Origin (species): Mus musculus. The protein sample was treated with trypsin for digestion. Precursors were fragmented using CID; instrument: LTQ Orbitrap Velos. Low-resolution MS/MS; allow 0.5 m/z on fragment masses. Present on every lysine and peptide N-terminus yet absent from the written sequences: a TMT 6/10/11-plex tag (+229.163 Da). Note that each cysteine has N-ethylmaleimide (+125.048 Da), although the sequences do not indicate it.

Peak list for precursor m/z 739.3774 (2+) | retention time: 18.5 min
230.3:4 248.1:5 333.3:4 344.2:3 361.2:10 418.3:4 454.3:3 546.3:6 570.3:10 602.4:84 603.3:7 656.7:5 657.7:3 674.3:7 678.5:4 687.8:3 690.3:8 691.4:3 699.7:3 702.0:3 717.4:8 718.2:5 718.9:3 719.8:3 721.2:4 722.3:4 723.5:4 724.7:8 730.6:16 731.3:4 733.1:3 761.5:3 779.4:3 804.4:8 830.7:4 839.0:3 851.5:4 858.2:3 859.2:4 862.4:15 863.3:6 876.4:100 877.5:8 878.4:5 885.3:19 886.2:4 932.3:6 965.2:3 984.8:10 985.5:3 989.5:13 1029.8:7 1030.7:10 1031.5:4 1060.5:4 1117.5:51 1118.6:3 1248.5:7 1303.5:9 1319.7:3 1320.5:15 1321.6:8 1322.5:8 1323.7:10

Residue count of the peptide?
10 residues long.

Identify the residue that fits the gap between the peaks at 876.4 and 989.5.
For a gap of 113.1, the match is leucine or isoleucine (L/I), with residue mass 113.1.

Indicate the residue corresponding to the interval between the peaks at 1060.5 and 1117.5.
With a residue mass of 57.0, glycine (G) matches the gap of 57.0.

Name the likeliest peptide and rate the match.
MGQQSDIQWR
ID confidence: almost certain, 99%

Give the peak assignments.
| m/z | ion |
|---|---|
| 602.4 | y(4) |
| 717.4 | y(5) |
| 804.4 | y(6) |
| 1060.5 | y(8) |
| 1117.5 | y(9) |
| 418.3 | b(2) |
| 546.3 | b(3) |
| 674.3 | b(4) |
| 761.5 | b(5) |
| 876.4 | b(6) |
| 989.5 | b(7) |
| 1303.5 | b(9) |
| 344.2 | y(2)-NH3 |
| 333.3 | a(1) |
| 361.2 | y(2) or b(1) |
| 730.6 | p-H2O 2+ |
| 603.3 | y(4) isotope |
| 877.5 | b(6) isotope |
| 1118.6 | y(9) isotope |

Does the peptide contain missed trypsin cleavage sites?
No missed sites.

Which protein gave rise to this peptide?
E3 SUMO-protein ligase RanBP2 (Ranbp2, Q9ERU9), residues 301 to 310.

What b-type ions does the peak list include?
b2, b3, b4, b5, b6, b7 and b9.